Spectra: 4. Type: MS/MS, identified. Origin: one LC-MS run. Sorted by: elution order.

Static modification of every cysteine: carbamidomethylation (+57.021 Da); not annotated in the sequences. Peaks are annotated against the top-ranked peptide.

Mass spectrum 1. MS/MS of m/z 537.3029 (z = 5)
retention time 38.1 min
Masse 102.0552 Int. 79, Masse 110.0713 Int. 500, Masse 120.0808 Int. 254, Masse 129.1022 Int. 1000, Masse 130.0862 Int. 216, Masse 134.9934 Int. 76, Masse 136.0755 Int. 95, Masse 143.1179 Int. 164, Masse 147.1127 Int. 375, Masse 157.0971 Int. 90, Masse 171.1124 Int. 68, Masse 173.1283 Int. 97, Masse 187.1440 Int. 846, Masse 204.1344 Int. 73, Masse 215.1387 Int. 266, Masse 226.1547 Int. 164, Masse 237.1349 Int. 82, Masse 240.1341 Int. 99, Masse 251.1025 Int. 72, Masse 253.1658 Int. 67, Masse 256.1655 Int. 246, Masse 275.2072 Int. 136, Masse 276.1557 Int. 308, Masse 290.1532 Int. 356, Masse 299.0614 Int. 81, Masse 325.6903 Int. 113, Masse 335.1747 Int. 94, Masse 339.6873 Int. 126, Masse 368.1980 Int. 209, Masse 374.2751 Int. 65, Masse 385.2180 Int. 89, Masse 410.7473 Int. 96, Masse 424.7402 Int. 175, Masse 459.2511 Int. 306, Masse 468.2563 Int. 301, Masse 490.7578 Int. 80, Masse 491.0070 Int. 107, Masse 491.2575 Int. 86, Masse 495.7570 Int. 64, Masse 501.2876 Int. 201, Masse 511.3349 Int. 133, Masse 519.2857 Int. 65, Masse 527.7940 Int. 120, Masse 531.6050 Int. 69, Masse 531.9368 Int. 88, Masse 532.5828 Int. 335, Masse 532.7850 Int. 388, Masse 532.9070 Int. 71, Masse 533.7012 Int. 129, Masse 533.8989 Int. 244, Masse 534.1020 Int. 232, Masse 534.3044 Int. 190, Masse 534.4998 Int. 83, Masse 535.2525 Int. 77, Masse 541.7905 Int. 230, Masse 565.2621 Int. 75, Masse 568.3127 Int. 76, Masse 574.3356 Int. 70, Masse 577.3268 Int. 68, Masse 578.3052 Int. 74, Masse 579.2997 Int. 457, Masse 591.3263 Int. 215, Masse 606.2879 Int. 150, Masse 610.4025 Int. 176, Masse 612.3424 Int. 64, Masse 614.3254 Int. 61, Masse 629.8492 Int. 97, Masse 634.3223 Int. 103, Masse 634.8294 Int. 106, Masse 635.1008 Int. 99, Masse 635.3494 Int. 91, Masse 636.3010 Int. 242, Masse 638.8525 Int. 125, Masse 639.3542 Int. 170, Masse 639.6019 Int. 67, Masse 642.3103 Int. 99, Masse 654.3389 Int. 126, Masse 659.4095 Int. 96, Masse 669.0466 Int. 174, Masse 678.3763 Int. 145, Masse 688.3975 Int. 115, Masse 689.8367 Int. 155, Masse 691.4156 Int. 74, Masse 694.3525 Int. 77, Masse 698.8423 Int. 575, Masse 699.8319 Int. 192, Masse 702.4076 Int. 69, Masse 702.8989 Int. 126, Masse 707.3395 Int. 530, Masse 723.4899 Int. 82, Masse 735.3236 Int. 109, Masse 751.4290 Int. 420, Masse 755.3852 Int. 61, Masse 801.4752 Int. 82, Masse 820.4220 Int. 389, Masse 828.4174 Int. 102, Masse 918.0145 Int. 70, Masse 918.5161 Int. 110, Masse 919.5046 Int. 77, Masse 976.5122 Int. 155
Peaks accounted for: [(129.1022, "y1-H2O"), (110.0713, "imm H"), (579.2997, "b5"), (751.4290, "y13++"), (532.7850, "b10-H2O++"), (147.1127, "y1"), (290.1532, "b5++"), (459.2511, "b9-H2O++"), (468.2563, "b9++"), (120.0808, "imm F"), (533.8989, "precursor-NH3^5"), (534.1020, "precursor-NH3^5 13C"), (541.7905, "b10++"), (130.0862, "y1-NH3"), (591.3263, "b11++"), (368.1980, "b7++"), (501.2876, "y13+++"), (534.3044, "y14+++"), (610.4025, "y5"), (424.7402, "b8++"), (669.0466, "y18+++"), (639.3542, "y11++ 13C"), (226.1547, "int PK"), (143.1179, "int GI-CO"), (275.2072, "y2"), (511.3349, "y4"), (533.7012, "precursor-H2O^5"), (339.6873, "b6++"), (702.8989, "y12++"), (638.8525, "y11++"), (918.5161, "y16++ 13C"), (642.3103, "int PKETGE"), (629.8492, "y11-H2O++"), (157.0971, "int VG"), (385.2180, "b3"), (723.4899, "y6"), (237.1349, "int HV"), (102.0552, "imm E"), (918.0145, "y16++"), (574.3356, "y10++"), (171.1124, "int GI"), (253.1658, "b2-NH3"), (374.2751, "y3"), (612.3424, "y16+++")]
Ranked matches:
1. LRN[Deamidated]GHVGISFVPKETGEHLVHVKK - 0.99

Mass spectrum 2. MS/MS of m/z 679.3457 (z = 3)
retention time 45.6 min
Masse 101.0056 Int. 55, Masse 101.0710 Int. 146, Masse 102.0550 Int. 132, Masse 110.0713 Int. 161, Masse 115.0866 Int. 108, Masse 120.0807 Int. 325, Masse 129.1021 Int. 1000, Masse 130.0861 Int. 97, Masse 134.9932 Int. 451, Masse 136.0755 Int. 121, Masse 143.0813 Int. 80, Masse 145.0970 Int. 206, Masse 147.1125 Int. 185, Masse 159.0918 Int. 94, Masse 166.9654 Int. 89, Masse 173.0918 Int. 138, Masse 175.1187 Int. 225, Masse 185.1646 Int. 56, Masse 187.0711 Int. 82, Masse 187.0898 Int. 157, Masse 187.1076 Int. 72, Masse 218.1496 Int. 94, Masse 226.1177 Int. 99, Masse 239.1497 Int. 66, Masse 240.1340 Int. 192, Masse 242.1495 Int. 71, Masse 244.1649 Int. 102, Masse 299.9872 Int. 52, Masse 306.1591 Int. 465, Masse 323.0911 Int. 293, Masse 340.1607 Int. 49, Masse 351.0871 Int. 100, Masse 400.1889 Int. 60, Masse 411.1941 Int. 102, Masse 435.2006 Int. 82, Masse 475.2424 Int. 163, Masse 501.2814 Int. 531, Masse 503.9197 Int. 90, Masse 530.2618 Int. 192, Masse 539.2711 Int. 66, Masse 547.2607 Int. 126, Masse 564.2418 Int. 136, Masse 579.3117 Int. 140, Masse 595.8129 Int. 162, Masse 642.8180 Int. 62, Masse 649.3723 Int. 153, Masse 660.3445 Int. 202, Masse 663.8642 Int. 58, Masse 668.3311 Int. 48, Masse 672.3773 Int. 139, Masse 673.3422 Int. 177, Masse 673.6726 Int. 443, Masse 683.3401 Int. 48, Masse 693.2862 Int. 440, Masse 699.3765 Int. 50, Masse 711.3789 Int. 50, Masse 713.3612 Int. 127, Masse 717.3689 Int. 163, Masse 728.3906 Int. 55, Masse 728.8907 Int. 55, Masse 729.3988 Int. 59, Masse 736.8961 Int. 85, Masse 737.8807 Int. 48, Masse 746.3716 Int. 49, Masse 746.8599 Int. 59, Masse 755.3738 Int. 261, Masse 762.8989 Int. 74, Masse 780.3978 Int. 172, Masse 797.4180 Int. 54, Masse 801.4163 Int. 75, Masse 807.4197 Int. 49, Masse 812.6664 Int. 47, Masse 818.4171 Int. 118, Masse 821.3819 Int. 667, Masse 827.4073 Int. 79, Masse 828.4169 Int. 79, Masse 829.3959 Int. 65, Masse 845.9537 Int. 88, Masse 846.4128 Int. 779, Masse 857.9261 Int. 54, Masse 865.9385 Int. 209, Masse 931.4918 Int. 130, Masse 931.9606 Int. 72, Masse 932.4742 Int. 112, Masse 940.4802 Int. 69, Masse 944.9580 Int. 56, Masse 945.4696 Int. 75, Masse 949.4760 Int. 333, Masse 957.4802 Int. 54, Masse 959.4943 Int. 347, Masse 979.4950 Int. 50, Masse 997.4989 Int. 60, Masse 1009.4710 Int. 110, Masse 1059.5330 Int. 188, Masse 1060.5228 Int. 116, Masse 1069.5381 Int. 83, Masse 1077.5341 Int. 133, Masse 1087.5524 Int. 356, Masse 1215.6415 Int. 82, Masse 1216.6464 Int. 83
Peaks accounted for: [(846.4128, "b7"), (821.3819, "y6"), (306.1591, "y2"), (673.6726, "precursor-NH3+++"), (693.2862, "y5"), (1087.5524, "b9"), (959.4943, "b8"), (949.4760, "y7"), (120.0807, "imm F"), (175.1187, "y1"), (865.9385, "b14++"), (660.3445, "b5"), (530.2618, "y8-H2O++"), (1059.5330, "y8-H2O"), (673.3422, "precursor-H2O+++"), (475.2424, "y7++"), (717.3689, "b6"), (595.8129, "y9++"), (101.0710, "imm Q"), (672.3773, "b11++"), (564.2418, "y4"), (1077.5341, "y8"), (102.0550, "imm E"), (547.2607, "b4"), (818.4171, "a7"), (411.1941, "y6++"), (736.8961, "b12++"), (1216.6464, "b10 13C"), (1069.5381, "b9-H2O"), (435.2006, "y3"), (1215.6415, "b10"), (187.0711, "int GE"), (801.4163, "b13++"), (242.1495, "int LQ"), (539.2711, "y8++"), (400.1889, "b3"), (663.8642, "b11-NH3++")]
Ranked matches:
1. RNEFLGELQKKEEEMR - 0.99

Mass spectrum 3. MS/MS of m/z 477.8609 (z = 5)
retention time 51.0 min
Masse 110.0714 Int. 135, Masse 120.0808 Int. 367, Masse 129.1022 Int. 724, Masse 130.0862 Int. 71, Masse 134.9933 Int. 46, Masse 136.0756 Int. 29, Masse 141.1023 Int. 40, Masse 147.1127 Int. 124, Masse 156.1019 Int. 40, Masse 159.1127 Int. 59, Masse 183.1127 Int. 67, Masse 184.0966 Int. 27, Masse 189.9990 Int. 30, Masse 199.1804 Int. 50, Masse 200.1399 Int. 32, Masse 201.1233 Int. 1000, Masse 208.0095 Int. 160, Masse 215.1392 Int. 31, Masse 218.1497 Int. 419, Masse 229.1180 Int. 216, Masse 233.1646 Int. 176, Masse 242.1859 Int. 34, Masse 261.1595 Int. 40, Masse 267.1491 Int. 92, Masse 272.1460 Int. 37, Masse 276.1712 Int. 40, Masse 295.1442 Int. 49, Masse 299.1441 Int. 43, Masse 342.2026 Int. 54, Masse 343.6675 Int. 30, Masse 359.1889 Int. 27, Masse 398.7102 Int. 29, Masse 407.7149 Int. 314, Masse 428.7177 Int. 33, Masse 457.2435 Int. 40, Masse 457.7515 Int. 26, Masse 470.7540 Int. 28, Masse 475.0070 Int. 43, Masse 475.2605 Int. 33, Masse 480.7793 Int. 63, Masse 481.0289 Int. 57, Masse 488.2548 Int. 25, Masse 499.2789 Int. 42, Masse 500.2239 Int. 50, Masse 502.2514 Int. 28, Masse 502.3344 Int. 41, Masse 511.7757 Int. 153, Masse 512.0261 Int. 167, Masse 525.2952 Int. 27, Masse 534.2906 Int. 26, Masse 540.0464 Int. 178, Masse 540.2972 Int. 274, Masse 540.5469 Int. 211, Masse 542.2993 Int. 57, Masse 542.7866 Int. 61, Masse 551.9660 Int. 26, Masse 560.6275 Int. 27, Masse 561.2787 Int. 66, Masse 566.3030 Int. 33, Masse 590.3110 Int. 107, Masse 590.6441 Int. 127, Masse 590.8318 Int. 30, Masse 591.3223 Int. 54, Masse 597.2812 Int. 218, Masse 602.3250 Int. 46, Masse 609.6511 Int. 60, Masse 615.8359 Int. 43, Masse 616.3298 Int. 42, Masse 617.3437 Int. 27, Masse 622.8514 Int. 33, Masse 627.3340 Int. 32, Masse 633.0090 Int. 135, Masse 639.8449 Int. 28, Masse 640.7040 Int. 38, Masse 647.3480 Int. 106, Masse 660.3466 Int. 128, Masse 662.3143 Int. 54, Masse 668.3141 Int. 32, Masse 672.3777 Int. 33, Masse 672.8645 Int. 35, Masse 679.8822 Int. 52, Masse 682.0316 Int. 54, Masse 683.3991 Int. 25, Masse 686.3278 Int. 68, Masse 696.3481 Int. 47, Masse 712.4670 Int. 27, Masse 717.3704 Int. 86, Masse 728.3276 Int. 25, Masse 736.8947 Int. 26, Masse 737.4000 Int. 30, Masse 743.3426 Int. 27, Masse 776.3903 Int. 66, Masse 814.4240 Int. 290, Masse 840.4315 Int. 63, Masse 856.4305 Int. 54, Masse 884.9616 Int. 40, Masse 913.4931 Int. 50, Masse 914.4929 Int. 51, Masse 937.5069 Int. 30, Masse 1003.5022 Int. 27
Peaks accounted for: [(201.1233, "a2"), (129.1022, "y1-H2O"), (218.1497, "y2"), (120.0808, "imm F"), (407.7149, "y7++"), (814.4240, "y7"), (597.2812, "int PPRMD"), (229.1180, "b2"), (233.1646, "int LF-CO"), (110.0714, "imm H"), (633.0090, "y17+++"), (590.6441, "y16+++ 13C"), (147.1127, "y1"), (590.3110, "y16+++"), (717.3704, "y6"), (130.0862, "y1-NH3"), (342.2026, "b3"), (682.0316, "y18+++"), (679.8822, "y12++"), (914.4929, "y8 13C"), (913.4931, "y8"), (499.2789, "y13+++"), (502.3344, "int LLFK"), (884.9616, "y16++"), (261.1595, "int LF"), (276.1712, "int FK"), (272.1460, "y7+++"), (242.1859, "int LK"), (200.1399, "y2-H2O"), (668.3141, "int PPRMDA"), (737.4000, "b13++ 13C"), (398.7102, "y7-H2O++"), (359.1889, "y6++"), (736.8947, "b13++"), (551.9660, "y15+++")]
Ranked matches:
1. DLLFKDSAHGFLKVPPRMDAK - 0.99

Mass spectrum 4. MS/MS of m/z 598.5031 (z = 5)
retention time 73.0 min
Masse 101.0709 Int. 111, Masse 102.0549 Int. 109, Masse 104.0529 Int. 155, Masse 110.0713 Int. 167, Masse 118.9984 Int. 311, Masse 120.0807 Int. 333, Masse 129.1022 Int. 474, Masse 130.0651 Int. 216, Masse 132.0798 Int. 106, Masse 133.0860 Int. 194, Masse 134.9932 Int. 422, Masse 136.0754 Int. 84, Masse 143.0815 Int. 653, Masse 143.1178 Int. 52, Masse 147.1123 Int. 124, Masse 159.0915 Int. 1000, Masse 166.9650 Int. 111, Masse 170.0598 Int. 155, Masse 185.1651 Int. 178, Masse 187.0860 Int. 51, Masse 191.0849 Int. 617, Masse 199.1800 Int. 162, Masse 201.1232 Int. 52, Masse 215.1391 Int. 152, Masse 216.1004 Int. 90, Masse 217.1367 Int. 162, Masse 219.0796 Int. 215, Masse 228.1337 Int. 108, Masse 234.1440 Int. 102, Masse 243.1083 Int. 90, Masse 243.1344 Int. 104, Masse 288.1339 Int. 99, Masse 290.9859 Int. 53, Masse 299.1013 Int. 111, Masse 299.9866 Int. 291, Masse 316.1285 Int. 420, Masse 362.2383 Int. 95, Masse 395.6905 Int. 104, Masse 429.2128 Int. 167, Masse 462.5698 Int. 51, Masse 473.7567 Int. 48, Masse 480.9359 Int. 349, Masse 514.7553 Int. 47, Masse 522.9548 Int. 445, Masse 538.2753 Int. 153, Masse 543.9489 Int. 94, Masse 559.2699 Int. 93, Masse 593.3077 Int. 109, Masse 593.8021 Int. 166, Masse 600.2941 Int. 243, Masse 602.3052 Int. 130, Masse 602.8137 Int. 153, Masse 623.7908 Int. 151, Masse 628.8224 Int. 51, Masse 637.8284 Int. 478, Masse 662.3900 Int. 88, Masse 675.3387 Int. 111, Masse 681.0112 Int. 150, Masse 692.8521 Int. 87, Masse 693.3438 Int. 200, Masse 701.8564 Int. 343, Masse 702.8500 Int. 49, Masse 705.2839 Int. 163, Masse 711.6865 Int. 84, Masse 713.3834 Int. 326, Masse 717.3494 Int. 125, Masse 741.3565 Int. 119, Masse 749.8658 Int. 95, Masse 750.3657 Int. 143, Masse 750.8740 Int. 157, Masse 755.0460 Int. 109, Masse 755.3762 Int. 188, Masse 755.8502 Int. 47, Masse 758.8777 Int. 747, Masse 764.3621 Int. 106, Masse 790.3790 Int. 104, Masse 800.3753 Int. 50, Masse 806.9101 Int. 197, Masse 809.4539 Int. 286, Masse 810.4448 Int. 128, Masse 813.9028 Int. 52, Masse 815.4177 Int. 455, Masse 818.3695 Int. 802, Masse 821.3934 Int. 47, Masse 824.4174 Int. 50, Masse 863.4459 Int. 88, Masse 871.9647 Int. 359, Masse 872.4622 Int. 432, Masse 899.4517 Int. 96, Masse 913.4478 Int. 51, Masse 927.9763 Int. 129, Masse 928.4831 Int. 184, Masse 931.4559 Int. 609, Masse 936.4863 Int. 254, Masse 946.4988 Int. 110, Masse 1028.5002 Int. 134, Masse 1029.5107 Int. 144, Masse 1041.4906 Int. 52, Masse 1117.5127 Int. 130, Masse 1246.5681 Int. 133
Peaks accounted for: [(159.0915, "imm W"), (818.3695, "b8"), (758.8777, "y13++"), (191.0849, "a2"), (931.4559, "b9"), (637.8284, "y11++"), (129.1022, "y1-H2O"), (815.4177, "y14++"), (872.4622, "y15++ 13C"), (316.1285, "int WE"), (871.9647, "y15++"), (701.8564, "y12++"), (120.0807, "imm F"), (809.4539, "y7"), (936.4863, "y16++"), (219.0796, "b2"), (693.3438, "y12-NH3++"), (806.9101, "y14-NH3++"), (928.4831, "y16-NH3++ 13C"), (110.0713, "imm H"), (429.2128, "int IWE"), (593.8021, "y10-NH3++"), (705.2839, "b7"), (750.8740, "y13-NH3++ 13C"), (104.0529, "imm M"), (538.2753, "y9++"), (215.1391, "int EL-CO"), (623.7908, "b11++"), (1029.5107, "y17++"), (750.3657, "y13-NH3++"), (1246.5681, "b11"), (602.3052, "y10++"), (927.9763, "y16-NH3++"), (147.1123, "y1"), (101.0709, "imm Q"), (946.4988, "y8"), (102.0549, "imm E"), (593.3077, "y10-H2O++"), (228.1337, "int LN"), (243.1344, "int EL"), (790.3790, "a8"), (234.1440, "y2"), (288.1339, "int WE-CO"), (362.2383, "y3"), (749.8658, "y13-H2O++"), (543.9489, "y14+++"), (559.2699, "b10++"), (243.1083, "int NQ"), (863.4459, "y15-NH3++"), (662.3900, "y6"), (692.8521, "y12-H2O++"), (628.8224, "y11-H2O++"), (913.4478, "b9-H2O"), (473.7567, "y8++")]
Ranked matches:
1. SMGGKEDLIWELLNQAQEHFGKDKSK - 0.99

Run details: Sampled organism(s): Homo sapiens. Deep proteome mapping of normal healthy human ureter tissue. Whole-tissue protein extract was prefractionated by OFFGel isoelectric focusing into 12 fractions, each digested and analysed separately, and the resulting proteome was compared qualitatively with urine, urinary exosome, kidney, bladder and prostate databases. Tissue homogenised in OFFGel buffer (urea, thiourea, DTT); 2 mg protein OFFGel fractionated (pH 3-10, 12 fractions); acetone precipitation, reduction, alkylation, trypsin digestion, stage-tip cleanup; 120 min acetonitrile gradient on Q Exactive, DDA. Conditions of this sample: run type: fraction series; material: ureter tissue; clinical group: healthy; extract: whole tissue protein extract, OFFGel isoelectric focusing prefractionation, tryptic digest; method: Q Exactive, 120 min reversed-phase gradient, DDA; fraction: OFFGel fraction 7. The enzyme used for digestion was trypsin. Fragmentation was done with HCD.